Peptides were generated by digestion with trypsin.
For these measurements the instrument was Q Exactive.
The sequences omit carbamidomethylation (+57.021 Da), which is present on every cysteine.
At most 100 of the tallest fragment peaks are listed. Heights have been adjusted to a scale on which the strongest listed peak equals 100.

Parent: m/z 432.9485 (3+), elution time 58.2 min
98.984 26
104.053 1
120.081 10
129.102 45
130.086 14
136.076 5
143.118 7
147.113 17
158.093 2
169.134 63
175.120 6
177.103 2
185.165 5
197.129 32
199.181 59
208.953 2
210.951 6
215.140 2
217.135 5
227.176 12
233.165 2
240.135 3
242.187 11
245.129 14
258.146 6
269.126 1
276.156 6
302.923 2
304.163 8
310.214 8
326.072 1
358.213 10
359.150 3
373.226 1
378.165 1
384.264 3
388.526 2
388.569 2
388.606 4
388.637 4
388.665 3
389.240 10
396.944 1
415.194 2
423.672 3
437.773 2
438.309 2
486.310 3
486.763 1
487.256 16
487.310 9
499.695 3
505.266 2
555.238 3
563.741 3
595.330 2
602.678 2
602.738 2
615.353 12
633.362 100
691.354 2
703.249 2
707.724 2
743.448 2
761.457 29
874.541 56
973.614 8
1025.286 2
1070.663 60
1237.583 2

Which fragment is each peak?
147.11 is y1 | 276.16 is y2 | 389.24 is y3 | 633.36 is y5 | 761.46 is y6 | 874.54 is y7 | 437.77 is y7++ | 973.61 is y8 | 487.31 is y8++ | 1070.66 is y9 | 227.18 is b2 | 129.10 is y1-H2O | 130.09 is y1-NH3 | 258.15 is y2-H2O | 615.35 is y5-H2O | 743.45 is y6-H2O | 199.18 is a2 | 169.13 is int(PV-CO) | 197.13 is int(PV) | 217.14 is int(PF-CO) | 242.19 is int(LK) | 245.13 is int(PF) | 310.21 is int(IPV) | 358.21 is int(PFL) | 373.23 is int(KPF) | 438.31 is int(PVLK) | 486.31 is int(LKPF) | 487.26 is int(PFLE) | 120.08 is F immonium

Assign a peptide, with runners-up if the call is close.
1) IIPVLKPFLEK, 0.99

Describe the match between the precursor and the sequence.
The mass error is +1.5 ppm, as the calculated m/z is 432.9478.